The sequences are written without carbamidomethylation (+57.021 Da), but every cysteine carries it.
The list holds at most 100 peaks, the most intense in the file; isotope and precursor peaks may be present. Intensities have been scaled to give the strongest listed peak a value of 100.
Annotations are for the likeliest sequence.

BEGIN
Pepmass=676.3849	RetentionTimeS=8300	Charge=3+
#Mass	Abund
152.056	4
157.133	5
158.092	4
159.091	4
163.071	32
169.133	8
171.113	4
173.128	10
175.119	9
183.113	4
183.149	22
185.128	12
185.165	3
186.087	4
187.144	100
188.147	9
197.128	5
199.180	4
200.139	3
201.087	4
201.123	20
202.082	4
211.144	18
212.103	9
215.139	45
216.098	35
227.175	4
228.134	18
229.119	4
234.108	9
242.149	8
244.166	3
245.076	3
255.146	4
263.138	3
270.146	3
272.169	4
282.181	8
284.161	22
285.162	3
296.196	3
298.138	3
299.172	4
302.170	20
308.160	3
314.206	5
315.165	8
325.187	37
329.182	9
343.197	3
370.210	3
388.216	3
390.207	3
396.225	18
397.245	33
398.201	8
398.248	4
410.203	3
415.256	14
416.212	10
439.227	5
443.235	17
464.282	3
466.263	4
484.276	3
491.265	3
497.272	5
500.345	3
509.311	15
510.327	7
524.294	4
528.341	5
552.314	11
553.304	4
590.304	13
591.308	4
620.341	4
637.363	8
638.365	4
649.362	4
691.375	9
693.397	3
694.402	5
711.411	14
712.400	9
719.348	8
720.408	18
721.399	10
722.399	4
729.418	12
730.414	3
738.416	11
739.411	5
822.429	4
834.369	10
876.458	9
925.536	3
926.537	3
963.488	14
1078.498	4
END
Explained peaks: y2+ = 163.071, a2+ = 187.144, a2+ iso1 = 188.147, b2-H2O+ = 197.128, int(SGG) = 202.082, b2+ = 215.139, y3-H2O+ = 216.098, y3+ = 234.108, int(IAG) = 242.149, int(PLA) = 282.181, b3-H2O+ = 284.161, b3-H2O+ iso1 = 285.162, int(ISL-H2O) = 296.196, int(LAN) = 299.172, b3+ = 302.170, int(ISL) = 314.206, int(ISGG) = 315.165, y4-H2O+ = 329.182, int(LQT) = 343.197, int(PLAN) = 396.225, b4-H2O+ = 397.245, b4-H2O+ iso1 = 398.248, b4+ = 415.256, a5+ = 500.345, int(PLANL) = 509.311, b5-H2O+ = 510.327, b5+ = 528.341, int(PLANLQ) = 637.363, int(PLANLQ) iso1 = 638.365, b8-H2O+ = 711.411, b8+ = 729.418, b10-H2O+ = 925.536, b10-H2O+ iso1 = 926.537
Call: TISLISGGLTPLANLQTIAGS
P(correct): 0.90
Close rivals: nothing close
Modified residues: none | Formula: C89H155N23O30 | Mass error: +0.9 ppm | Explained intensity: 50% | Backbone bonds with an ion: 7 of 20 | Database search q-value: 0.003 | Protein match: Polysaccharide biosynthesis/export protein (SPO1756, Q5LSL1) | Protein positions: 357-377 | Species: Ruegeria pomeroyi | Order not fixed by the main ion series: T1-I2, S6-G8, L9-I18, G20-S21
Apparently also in the isolation window: INPLNPVDLVIDHSVMIDEFGNPR (4+, m/z 676.85): y1+ = 175.119, b2+ = 228.134, y2+ = 272.169, b3+ = 325.187, y4+ = 443.235, b5+ = 552.314, y5+ = 590.304, b6+ = 649.362, y6+ = 719.348, y7+ = 834.369, y9+ = 1078.498

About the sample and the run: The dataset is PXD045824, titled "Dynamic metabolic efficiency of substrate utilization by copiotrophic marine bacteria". Organisms in this study: Alteromonas macleodii and Ruegeria pomeroyi DSS-3. Sample details: strain: DSS-3; material: cells; medium: acetate. Digestion was done with trypsin. MS used: Orbitrap Fusion.